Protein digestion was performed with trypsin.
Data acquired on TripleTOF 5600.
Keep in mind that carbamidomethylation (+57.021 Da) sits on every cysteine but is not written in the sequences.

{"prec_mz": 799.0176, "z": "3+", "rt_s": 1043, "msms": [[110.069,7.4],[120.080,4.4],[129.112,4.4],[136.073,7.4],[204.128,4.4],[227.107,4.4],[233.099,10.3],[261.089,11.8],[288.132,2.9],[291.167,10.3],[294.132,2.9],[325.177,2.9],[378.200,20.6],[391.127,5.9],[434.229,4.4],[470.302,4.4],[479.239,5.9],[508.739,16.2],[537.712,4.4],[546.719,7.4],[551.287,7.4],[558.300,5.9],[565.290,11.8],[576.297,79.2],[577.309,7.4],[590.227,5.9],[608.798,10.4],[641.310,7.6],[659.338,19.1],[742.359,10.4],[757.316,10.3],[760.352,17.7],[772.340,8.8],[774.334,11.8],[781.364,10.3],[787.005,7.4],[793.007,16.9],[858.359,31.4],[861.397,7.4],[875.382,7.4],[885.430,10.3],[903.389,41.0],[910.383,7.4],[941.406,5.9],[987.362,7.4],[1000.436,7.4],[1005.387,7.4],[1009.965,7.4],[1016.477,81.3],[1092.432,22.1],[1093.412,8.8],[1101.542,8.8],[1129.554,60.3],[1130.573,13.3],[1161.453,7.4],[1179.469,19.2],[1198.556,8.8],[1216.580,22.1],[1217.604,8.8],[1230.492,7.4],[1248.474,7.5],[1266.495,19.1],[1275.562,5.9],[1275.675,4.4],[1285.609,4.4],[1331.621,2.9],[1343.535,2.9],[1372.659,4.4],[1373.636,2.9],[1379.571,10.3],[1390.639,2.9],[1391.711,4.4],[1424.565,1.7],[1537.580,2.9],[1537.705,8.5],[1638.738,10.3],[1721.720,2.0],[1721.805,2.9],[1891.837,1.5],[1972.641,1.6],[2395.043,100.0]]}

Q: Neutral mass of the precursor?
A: The expression (m/z − 1.00728) × 3 evaluates to 2394.031 Da.

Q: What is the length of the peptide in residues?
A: It contains 21 residues.

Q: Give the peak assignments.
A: 129.11 = immonium R | 233.10 = a2 | 261.09 = b2 | 291.17 = y3 | 378.20 = y4 | 479.24 = y5 | 508.74 = b8^2 | 537.71 = y10-H2O^2 | 546.72 = y10^2 | 565.29 = b9^2 | 576.30 = y6 | 590.23 = y11^2 | 608.80 = b10^2 | 641.31 = y13-H3PO4^2 | 659.34 = y7-H3PO4 | 757.32 = y7 | 760.35 = b13-H2O^2 | 774.33 = b6 | 793.01 = parent-H2O^3 | 858.36 = y8 | 861.40 = b15-H3PO4^2 | 903.39 = b7 | 910.38 = b15^2 | 1000.44 = b17-H2O^2 | 1005.39 = y9 | 1016.48 = b8 | 1092.43 = y10 | 1129.55 = b9 | 1161.45 = y11-H2O | 1179.47 = y11 | 1198.56 = b10-H2O | 1216.58 = b10 | 1248.47 = y12-H2O | 1266.50 = y12 | 1285.61 = b11-H2O | 1372.66 = b12-H2O | 1373.64 = b12-NH3 | 1379.57 = y13 | 1390.64 = b12 | 1537.71 = b13 | 1638.74 = b14 | 1721.81 = b15-H3PO4 | 2395.04 = parent

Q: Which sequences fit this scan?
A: MEEERVELLSSSM[Oxidation]TT[Phospho]PTSSGK
Match probability: 0.99

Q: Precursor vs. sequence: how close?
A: That is an error of -0.9 ppm, since the calculated m/z is 799.0183.

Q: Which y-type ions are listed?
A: y3, y4, y5, y6, y7, y8, y9, y10, y11, y12 and y13.